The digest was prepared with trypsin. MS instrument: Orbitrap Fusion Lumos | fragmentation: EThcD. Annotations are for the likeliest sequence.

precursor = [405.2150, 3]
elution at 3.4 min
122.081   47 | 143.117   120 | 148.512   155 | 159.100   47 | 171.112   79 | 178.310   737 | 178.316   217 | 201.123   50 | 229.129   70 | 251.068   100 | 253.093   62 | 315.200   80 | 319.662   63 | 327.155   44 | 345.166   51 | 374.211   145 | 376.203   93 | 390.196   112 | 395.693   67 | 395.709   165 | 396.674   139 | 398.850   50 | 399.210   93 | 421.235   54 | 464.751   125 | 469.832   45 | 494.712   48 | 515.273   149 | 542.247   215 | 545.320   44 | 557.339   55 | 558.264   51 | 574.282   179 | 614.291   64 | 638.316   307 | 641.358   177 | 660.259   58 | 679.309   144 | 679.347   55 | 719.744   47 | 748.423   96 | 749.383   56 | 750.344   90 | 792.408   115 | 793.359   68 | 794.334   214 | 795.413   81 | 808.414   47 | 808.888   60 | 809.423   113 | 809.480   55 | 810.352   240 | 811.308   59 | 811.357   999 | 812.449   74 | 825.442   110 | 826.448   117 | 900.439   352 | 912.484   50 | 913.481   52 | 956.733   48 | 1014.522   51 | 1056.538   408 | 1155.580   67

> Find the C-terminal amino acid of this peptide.
Arginine, R.

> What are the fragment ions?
{"y7++": 421.24, "y8++ +S": 464.75, "y9++ +T": 515.27, "y10+++ +P": 376.20, "z1 +R": 159.10, "z2 +R": 315.20, "z5 +TPQ": 641.36, "z7 +SP": 825.44, "c4": 390.20, "c6 +SP": 574.28, "c9 +TPQ": 900.44, "c10 +R": 1056.54, "z7+H": 826.45, "z8+H": 913.48, "p-H2O+++": 399.21}

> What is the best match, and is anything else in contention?
SPTSSPTPQRR (99%)